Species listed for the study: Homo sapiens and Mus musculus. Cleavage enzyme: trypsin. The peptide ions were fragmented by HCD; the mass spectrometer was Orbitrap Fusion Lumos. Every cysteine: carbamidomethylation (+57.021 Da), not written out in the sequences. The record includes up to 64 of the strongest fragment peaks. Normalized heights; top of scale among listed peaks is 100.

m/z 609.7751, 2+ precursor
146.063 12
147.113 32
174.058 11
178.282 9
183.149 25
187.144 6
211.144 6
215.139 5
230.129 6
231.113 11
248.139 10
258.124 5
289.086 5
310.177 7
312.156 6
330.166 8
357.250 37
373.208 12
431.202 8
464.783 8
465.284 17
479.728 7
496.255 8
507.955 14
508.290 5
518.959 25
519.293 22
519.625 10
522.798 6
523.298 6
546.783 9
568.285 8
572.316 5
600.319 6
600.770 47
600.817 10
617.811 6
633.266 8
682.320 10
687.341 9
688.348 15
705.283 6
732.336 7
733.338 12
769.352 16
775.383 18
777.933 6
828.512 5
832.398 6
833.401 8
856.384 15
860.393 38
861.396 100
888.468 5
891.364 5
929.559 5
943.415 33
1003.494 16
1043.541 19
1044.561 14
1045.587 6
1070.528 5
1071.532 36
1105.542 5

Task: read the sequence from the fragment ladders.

With a charge of 2+, the precursor at m/z 609.7751 amounts to 1217.536 Da as a neutral molecule.

y ions, from the C-terminus, starting at water plus a proton (19.018):
y1 147.113: +128.095 = K
y2 310.177: +163.064 = Y
y3 496.255: +186.078 = W
y(n) 682.320: +186.065 = a gap consistent with W, or A + D, or E + G
y(n) 769.352: +87.032 = S
y(n) 856.384: +87.032 = S
y(n) 943.415: +87.031 = S
Difference between MH+ and the last y ion: 275.13 = a gap consistent with F + Q, or K + M(+15.99)

Together the steps give (275.13 Da)SSS(186.065 Da)WYK, with each open stretch written as its mass.

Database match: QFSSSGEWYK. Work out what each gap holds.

275.13: QF, 275.127 by calculation
186.065: GE, 186.064 by calculation
Its calculated mass is 1217.535 Da, and the precursor gives 1217.536.

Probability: 99%
Peak assignments:
- 147.113: y1
- 248.139: a2
- 258.124: b2-H2O
- 310.177: y2
- 496.255: y3
- 600.770: precursor-H2O++
- 682.320: y5
- 705.283: b7-H2O
- 769.352: y6
- 856.384: y7
- 891.364: b8-H2O
- 943.415: y8